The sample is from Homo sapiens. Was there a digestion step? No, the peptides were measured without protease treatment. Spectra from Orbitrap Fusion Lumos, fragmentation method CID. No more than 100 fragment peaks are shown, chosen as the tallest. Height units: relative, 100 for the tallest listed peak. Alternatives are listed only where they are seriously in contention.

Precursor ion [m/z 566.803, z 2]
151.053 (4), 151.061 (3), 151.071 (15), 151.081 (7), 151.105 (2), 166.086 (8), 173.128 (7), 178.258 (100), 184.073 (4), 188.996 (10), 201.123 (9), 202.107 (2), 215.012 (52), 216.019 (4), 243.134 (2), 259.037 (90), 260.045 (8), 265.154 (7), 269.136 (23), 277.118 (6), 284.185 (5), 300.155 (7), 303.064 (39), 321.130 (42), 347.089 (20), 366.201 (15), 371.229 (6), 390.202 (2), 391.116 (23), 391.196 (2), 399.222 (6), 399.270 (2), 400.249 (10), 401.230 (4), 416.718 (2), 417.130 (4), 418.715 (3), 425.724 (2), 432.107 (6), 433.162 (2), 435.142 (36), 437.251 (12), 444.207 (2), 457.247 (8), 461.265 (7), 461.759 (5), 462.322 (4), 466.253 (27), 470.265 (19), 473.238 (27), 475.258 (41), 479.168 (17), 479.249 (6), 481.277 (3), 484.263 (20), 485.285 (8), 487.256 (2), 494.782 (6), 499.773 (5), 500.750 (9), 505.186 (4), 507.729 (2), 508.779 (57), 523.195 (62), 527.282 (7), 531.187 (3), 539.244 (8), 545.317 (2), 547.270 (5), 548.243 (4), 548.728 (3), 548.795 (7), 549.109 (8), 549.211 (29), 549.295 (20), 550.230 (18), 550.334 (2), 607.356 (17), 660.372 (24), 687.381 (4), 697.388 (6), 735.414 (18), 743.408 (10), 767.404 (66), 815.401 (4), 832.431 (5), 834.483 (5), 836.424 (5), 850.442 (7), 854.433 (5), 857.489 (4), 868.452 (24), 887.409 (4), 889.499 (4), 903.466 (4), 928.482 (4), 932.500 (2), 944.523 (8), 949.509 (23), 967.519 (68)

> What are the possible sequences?
- STSGIHAITVF, probability 99%

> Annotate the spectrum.
166.086	y1
265.154	y2
366.201	y3
425.724	b9-H2O++
475.258	b10-H2O++
484.263	b10++
687.381	y6
767.404	b8
850.442	b9-H2O
857.489	y8
868.452	b9
944.523	y9
949.509	b10-H2O
967.519	b10
Likely also present: ALDVQGIYRV (2+), giving b3 300.155, b4 399.222, y3 437.251, b5 527.282, y4 550.334, y5 607.356, b7 697.388, y6 735.414, y7 834.483